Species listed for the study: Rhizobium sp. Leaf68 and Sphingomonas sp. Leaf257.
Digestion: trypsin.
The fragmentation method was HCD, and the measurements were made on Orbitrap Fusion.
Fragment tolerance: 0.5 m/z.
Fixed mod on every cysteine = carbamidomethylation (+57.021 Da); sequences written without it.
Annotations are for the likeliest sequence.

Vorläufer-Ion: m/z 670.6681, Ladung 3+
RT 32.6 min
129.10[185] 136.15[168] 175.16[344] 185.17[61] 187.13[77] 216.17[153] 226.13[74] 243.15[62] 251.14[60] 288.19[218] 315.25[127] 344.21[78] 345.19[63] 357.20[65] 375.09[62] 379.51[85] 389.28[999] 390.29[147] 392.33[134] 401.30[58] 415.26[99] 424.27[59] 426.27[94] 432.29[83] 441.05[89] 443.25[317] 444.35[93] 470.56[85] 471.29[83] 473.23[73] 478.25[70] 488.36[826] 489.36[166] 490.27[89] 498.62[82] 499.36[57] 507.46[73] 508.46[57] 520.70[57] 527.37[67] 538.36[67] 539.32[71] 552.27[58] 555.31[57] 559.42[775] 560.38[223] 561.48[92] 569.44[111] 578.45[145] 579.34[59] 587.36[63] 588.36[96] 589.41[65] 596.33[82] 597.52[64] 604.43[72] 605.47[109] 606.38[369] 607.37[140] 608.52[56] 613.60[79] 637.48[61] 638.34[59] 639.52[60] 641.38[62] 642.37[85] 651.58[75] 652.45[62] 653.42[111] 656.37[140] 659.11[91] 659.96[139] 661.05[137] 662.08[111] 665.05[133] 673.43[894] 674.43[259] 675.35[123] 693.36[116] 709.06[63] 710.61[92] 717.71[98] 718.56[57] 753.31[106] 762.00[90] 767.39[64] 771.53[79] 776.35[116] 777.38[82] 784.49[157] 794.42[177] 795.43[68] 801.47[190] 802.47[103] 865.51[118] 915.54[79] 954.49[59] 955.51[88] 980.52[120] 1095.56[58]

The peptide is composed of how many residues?
Residues: 18.

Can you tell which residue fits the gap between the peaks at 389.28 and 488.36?
A difference of 99.08 is observed; it matches valine (V), residue mass 99.07.

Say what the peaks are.
y1 at 175.16, y2 at 288.19, y3 at 389.28, y4 at 488.36, y5 at 559.42, y6 at 673.43, y7 at 801.47, y7++ at 401.30, y8 at 915.54, b2 at 216.17, b3 at 344.21, b4 at 443.25, b5 at 606.38, b6 at 693.36, b7 at 794.42, b8 at 865.51, b9 at 980.52, b10 at 1095.56, b11++ at 605.47, b14++ at 762.00, y4-NH3 at 471.29, y6-NH3 at 656.37, b4-NH3 at 426.27, b5-H2O at 588.36, b10-H2O++ at 539.32, b11-H2O++ at 596.33, a4 at 415.26, y14++ or y7-NH3 at 784.49, imm. Y at 136.15, y3 iso1 at 390.29, b4 iso1 at 444.35, y4 iso1 at 489.36, y5 iso1 at 560.38, b5 iso1 at 607.37, y6 iso1 at 674.43, b7 iso1 at 795.43, y7 iso1 at 802.47

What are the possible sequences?
KSQVYSTADDNQNAVTIR
Match probability: 99%

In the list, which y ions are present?
y1, y2, y3, y4, y5, y6, y7 and y8.

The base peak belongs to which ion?
m/z 389.28 is due to y3, that is, the last 3 residues (TIR), charge 1+.

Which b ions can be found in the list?
b2, b3, b4, b5, b6, b7, b8, b9, b10, b11 and b14.

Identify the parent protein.
Chaperone protein DnaK (dnaK, A0A7Y7QSV5, Sphingomonas sanguinis), residues 417 to 434.